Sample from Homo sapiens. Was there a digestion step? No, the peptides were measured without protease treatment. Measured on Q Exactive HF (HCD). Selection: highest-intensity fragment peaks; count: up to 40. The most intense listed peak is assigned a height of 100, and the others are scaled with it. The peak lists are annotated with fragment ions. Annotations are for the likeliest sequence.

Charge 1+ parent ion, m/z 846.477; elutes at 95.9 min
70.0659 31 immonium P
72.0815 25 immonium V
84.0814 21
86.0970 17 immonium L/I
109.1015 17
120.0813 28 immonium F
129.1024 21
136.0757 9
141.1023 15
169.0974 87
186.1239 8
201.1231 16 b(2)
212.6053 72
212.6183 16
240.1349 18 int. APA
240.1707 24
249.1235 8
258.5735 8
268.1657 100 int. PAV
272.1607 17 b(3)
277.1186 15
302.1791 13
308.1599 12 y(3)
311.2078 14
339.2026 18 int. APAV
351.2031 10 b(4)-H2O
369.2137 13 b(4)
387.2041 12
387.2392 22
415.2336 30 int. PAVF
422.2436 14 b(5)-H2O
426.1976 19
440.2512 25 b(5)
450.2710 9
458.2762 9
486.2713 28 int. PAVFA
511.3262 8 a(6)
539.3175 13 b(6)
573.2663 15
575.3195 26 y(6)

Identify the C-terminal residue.
Alanine (A).

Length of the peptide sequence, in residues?
The peptide is 9 residues long.

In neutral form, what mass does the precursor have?
The expression (m/z − 1.00728) × 1 evaluates to 845.470 Da.

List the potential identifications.
1. SLAPAVFAA (prob. 0.99)